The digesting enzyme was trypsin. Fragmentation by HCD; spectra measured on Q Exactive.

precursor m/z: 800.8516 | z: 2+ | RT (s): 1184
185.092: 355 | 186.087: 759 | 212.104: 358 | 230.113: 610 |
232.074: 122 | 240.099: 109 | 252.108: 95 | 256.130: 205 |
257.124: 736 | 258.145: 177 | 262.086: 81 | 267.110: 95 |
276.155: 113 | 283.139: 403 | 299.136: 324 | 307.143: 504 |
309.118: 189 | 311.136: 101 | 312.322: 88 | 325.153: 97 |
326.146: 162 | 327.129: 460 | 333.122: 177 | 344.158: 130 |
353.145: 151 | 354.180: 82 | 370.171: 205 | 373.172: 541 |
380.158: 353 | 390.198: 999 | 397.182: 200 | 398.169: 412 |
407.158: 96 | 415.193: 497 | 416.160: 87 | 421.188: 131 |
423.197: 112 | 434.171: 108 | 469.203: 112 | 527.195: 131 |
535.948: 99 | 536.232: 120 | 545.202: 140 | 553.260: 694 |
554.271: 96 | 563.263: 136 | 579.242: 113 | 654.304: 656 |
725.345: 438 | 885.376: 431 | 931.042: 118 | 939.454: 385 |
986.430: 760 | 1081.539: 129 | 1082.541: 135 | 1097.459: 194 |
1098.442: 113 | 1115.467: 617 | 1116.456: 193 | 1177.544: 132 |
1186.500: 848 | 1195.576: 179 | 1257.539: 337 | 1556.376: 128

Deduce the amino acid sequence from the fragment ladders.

In neutral form, the 2+ precursor at m/z 800.8516 has a mass of 1599.689 Da.

Starting from water plus a proton (19.018), the y series reads from the C-terminus:
y2 276.155: +257.137 = maybe E + K, or R + T; order not shown
y3 390.198: +114.043 = N
y4 553.260: +163.062 = Y
y5 654.304: +101.044 = T
y6 725.345: +71.041 = A
y7 885.376: +160.031 = C(+57.02)
y8 986.430: +101.054 = T
y9 1115.467: +129.037 = E
y10 1186.500: +71.033 = A
y11 1257.539: +71.039 = A
Remainder from the last y ion to MH+: 343.16 = a gap (residues unknown)

b ions read from the N-terminal end; the starting point is a proton (1.007):
b(n) 230.113: +229.106 = maybe Q + T; order not shown
b(n) 344.158: +114.045 = N
b(n) 415.193: +71.035 = A

What the steps support is [229.106]NAAETC[+57.0215]ATYN[257.137]; they leave the rest open.

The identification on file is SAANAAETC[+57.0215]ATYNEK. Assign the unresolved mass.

SAA accounts for the 229.106 gap (calc. 229.106).
EK accounts for the 257.137 gap (calc. 257.138).
The peptide's calculated mass is 1599.684 Da.

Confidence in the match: 99%
Annotated peaks:
int AN: 186.087
b3-H2O: 212.104
b3: 230.113
int C[+57.0215]A: 232.074
int AAN: 257.124
y2-H2O: 258.145
int TC[+57.0215]: 262.086
y2: 276.155
b4-H2O: 326.146
b4-NH3: 327.129
int TC[+57.0215]A: 333.122
b4: 344.158
y3-NH3: 373.172
y3: 390.198
b5-H2O: 397.182
b5-NH3: 398.169
int YNE: 407.158
b5: 415.193
int TC[+57.0215]AT: 434.171
b6-NH3: 469.203
y4-NH3: 536.232
y4: 553.260
y5: 654.304
y6: 725.345
y7: 885.376
y8: 986.430
y9-H2O: 1097.459
y9-NH3: 1098.442
y9: 1115.467
y10: 1186.500
y11: 1257.539